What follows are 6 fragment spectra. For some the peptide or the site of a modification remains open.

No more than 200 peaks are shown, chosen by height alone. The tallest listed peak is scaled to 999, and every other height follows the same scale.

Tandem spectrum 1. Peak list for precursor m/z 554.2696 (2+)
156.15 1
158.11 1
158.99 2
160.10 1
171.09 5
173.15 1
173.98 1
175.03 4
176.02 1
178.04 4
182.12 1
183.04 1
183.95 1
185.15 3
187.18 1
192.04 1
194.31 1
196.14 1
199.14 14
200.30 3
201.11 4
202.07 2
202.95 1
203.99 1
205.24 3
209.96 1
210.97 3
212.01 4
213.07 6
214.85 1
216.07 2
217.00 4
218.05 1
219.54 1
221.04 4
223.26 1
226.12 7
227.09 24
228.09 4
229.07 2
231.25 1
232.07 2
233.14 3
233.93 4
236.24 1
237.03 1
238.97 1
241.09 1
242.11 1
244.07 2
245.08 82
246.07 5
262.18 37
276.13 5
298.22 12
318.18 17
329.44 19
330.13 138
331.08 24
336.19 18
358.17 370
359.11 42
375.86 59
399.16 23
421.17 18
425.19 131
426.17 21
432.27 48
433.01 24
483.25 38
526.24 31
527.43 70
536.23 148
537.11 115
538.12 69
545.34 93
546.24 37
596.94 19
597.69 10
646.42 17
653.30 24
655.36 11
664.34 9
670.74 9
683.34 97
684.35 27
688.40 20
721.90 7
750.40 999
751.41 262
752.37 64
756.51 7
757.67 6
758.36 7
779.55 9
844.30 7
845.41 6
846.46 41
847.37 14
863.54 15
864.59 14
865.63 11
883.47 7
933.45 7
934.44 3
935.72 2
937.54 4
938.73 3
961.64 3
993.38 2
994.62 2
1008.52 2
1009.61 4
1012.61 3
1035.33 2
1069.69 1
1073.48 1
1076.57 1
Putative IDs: {"(+27.99)-SELPDIYSR": "70%", "S(+27.99)ELPDIYSR": "15%"}
Too few site-determining ions to place the modification firmly.
Species: Saccharomyces cerevisiae
Annotated peaks (top candidate):
* 262.18 = y2
* 425.19 = y3
* 653.30 = y5
* 750.40 = y6
* 375.86 = y6++
* 432.27 = y7++
* 245.08 = b2
* 358.17 = b3
* 683.34 = b6
* 227.09 = b2-H2O
* 330.13 = a3
* 545.34 = parent-H2O++
* 359.11 = b3 M+1
* 426.17 = y3 M+1
* 684.35 = b6 M+1
* 751.41 = y6 M+1

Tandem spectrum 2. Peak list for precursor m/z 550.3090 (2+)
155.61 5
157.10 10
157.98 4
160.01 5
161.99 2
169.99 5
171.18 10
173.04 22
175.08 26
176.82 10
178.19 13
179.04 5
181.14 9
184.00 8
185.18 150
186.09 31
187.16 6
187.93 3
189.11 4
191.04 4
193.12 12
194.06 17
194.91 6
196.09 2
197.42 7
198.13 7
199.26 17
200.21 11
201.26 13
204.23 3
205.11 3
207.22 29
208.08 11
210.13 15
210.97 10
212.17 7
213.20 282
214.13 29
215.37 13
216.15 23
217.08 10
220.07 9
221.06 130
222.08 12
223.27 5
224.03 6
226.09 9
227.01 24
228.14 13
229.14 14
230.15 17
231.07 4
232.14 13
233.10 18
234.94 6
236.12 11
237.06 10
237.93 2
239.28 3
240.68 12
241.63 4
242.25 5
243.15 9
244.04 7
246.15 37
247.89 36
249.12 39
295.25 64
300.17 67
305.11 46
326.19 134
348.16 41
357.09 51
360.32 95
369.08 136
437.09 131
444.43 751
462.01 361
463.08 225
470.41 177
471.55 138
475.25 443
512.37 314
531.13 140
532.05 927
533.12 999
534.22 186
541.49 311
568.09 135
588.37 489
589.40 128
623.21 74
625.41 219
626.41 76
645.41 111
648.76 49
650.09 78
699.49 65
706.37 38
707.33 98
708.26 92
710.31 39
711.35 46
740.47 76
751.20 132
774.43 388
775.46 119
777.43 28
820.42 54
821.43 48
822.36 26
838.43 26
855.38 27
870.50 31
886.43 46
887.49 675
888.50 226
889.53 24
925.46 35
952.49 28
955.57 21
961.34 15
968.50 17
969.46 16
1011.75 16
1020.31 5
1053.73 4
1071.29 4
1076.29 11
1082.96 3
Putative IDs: {"VILE(+57.02)IDNAR": "75%"}
Annotated peaks:
* 175.08 = y1
* 246.15 = y2
* 360.32 = y3
* 475.25 = y4
* 588.37 = y5
* 774.43 = y6
* 887.49 = y7
* 444.43 = y7++
* 213.20 = b2
* 326.19 = b3
* 512.37 = b4
* 625.41 = b5
* 740.47 = b6
* 925.46 = b8
* 870.50 = y7-NH3
* 185.18 = a2
* 541.49 = parent-H2O++
* 589.40 = y5 M+1
* 626.41 = b5 M+1
* 775.46 = y6 M+1
* 888.50 = y7 M+1

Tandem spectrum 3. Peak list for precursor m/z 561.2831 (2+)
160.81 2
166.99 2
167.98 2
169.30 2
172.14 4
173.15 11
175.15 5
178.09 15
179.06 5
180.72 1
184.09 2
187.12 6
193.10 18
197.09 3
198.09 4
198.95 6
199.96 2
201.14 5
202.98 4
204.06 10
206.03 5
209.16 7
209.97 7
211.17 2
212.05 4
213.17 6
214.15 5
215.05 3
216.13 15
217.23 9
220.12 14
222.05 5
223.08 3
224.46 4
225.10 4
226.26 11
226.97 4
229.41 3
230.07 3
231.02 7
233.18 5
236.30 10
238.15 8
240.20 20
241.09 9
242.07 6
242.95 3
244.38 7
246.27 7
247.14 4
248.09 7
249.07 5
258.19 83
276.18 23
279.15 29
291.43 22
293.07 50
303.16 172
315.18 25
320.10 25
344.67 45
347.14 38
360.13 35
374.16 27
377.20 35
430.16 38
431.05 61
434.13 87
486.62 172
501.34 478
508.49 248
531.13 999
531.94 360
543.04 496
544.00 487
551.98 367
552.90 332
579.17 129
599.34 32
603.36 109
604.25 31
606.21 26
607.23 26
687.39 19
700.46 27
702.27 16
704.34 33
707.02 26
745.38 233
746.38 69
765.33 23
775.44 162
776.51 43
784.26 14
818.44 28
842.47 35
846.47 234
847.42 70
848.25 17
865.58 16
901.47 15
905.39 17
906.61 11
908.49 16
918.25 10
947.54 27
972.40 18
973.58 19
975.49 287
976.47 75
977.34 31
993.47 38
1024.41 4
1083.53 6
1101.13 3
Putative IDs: {"(+57.02)-YRPETAAEK": "70%", "YRPE(+57.02)TAAEK": "10%"}
Too few site-determining ions to place the modification firmly.
Annotated peaks (top candidate):
* 276.18 = y2
* 347.14 = y3
* 745.38 = y7
* 377.20 = b2
* 603.36 = b4
* 704.34 = b5
* 775.44 = b6
* 846.47 = b7
* 975.49 = b8
* 258.19 = y2-H2O
* 501.34 = y5-H2O
* 360.13 = b2-NH3
* 818.44 = a7
* 947.54 = a8
* 551.98 = parent-H2O++
* 604.25 = b4 M+1
* 746.38 = y7 M+1
* 776.51 = b6 M+1
* 847.42 = b7 M+1
* 976.47 = b8 M+1

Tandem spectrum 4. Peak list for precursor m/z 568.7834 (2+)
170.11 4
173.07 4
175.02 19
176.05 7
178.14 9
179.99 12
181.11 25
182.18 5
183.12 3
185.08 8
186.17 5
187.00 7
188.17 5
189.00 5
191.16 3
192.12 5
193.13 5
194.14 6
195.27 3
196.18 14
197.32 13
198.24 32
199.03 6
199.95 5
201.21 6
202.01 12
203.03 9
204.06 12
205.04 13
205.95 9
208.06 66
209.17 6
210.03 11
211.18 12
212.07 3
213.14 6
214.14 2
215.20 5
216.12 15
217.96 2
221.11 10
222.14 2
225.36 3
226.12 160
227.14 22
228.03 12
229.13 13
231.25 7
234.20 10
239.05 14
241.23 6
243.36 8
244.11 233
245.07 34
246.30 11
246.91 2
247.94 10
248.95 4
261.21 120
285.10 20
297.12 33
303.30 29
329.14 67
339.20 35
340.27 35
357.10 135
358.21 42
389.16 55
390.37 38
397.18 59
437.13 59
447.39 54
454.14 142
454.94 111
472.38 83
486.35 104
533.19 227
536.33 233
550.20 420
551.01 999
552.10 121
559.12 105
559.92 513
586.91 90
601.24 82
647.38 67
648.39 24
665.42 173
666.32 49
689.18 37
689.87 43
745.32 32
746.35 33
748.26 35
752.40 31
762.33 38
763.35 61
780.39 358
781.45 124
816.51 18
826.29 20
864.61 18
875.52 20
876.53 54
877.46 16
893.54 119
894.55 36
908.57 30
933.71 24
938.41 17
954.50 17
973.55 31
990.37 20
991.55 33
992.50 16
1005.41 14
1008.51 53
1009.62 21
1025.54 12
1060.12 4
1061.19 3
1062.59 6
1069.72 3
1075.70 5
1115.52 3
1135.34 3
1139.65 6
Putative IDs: {"(+27.99)-SQLDEFKNK": "55%", "S(+27.99)QLDEFKNK": "30%"}
Too few site-determining ions to place the modification firmly.
Species: Saccharomyces cerevisiae
Annotated peaks (top candidate):
* 261.21 = y2
* 389.16 = y3
* 536.33 = y4
* 665.42 = y5
* 780.39 = y6
* 893.54 = y7
* 447.39 = y7++
* 244.11 = b2
* 357.10 = b3
* 472.38 = b4
* 601.24 = b5
* 748.26 = b6
* 647.38 = y5-H2O
* 762.33 = y6-H2O
* 763.35 = y6-NH3
* 226.12 = b2-H2O
* 339.20 = b3-H2O
* 340.27 = b3-NH3
* 454.14 = b4-H2O
* 973.55 = b8-NH3
* 329.14 = a3
* 559.92 = parent-H2O++
* 358.21 = b3 M+1
* 666.32 = y5 M+1
* 781.45 = y6 M+1
* 894.55 = y7 M+1

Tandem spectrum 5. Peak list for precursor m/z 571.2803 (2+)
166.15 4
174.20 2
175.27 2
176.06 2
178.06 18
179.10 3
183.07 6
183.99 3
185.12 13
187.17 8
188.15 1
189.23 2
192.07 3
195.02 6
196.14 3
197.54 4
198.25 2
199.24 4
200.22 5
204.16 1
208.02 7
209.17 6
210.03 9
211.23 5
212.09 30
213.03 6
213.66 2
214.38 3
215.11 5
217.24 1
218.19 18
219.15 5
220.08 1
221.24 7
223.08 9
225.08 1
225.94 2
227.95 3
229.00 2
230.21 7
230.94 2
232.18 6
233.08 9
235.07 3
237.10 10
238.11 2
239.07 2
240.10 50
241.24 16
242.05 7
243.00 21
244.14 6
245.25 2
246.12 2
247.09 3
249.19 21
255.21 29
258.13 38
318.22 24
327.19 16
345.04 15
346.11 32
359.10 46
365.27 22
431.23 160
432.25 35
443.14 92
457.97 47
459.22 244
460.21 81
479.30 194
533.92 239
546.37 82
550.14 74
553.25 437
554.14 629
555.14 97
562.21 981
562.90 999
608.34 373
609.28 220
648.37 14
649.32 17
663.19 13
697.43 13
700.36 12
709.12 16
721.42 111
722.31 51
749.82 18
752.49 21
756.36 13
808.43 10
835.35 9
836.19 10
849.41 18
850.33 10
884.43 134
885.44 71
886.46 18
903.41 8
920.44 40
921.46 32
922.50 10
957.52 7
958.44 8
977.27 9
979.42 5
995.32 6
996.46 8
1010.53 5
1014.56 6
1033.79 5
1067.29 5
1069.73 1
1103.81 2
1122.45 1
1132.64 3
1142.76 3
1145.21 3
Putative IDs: {"E(+57.02)AYIENFAK": "35%", "(+57.02)-EAYIENFAK": "20%"}
Too few site-determining ions to place the modification firmly.
Annotated peaks (top candidate):
* 365.27 = y3
* 479.30 = y4
* 608.34 = y5
* 721.42 = y6
* 884.43 = y7
* 443.14 = y7++
* 258.13 = b2
* 240.10 = b2-H2O
* 562.21 = parent-H2O++
* 722.31 = y6 M+1
* 885.44 = y7 M+1

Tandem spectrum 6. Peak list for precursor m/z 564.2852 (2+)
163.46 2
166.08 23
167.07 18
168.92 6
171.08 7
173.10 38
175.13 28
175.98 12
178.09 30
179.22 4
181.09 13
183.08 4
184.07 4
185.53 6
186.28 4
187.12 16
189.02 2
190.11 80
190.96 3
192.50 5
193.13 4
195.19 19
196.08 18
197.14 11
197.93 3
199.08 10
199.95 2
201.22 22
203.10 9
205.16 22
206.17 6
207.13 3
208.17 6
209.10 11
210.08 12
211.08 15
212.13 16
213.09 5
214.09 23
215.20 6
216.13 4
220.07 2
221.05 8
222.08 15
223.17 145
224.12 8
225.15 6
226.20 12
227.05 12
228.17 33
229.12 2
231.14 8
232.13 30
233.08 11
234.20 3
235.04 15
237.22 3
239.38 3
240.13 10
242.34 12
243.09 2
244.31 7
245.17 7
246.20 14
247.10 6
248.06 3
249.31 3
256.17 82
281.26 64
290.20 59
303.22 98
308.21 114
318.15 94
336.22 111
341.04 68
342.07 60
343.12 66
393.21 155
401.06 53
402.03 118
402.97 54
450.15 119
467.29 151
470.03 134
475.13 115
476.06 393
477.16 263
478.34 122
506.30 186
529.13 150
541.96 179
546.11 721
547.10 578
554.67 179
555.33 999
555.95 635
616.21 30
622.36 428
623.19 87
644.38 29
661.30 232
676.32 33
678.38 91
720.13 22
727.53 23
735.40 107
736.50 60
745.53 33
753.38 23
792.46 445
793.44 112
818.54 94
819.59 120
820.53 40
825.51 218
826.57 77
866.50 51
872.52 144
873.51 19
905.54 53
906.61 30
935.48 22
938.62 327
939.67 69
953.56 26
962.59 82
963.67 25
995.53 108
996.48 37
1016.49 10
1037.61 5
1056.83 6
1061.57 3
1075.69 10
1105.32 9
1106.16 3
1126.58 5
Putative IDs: {"(+57.02)-FFDPNFKR": "80%", "FFD(+57.02)PNFKR": "5%"}
Too few site-determining ions to place the modification firmly.
Species: Saccharomyces cerevisiae
Annotated peaks (top candidate):
* 175.13 = y1
* 303.22 = y2
* 450.15 = y3
* 205.16 = b1
* 467.29 = b3
* 678.38 = b5
* 825.51 = b6
* 953.56 = b7
* 644.38 = y5-NH3
* 905.54 = y7-H2O
* 546.11 = b4-H2O
* 935.48 = b7-H2O
* 661.30 = y5 or b5-NH3
* 555.33 = parent-H2O++
* 826.57 = b6 M+1
* 906.61 = y7-H2O M+1

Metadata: Organism of origin: Saccharomyces cerevisiae. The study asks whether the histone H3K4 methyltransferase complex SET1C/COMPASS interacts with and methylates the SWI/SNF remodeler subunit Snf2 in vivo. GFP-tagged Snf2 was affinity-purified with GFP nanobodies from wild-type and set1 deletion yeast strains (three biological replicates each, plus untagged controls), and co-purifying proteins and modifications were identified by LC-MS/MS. Proteins were cut into peptides with trypsin. Instrument for these spectra: Orbitrap Fusion. The fragment scans are low resolution (about ±0.5 m/z).